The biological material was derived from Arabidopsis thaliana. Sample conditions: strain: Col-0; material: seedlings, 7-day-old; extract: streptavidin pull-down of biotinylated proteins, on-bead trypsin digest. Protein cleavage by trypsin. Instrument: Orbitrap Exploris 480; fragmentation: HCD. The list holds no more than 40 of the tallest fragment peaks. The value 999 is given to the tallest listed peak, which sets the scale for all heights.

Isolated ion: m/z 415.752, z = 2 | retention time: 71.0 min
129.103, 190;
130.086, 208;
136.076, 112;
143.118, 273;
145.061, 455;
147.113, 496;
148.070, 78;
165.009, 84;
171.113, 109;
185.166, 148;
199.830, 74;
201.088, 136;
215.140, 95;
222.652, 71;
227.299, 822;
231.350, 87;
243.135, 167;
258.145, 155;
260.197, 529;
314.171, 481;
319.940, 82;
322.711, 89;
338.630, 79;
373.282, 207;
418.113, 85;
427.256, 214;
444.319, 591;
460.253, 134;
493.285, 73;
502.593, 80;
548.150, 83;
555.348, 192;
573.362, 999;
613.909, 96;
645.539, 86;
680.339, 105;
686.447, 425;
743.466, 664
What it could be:
* SGLEALLK, probability 0.99
Share of listed intensity explained: 73%
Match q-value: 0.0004
Neutral mass: 829.489 Da
Order taken from the database: none
Explained peaks:
  129.103 y1-H2O
  130.086 y1-NH3
  143.118 int. GL-CO
  145.061 b2
  147.113 y1
  171.113 int. GL
  201.088 int. EA
  215.140 int. LE-CO
  243.135 int. LE
  258.145 b3
  260.197 y2
  314.171 int. LEA
  373.282 y3
  427.256 int. LEAL
  444.319 y4
  555.348 y5-H2O
  573.362 y5
  686.447 y6
  743.466 y7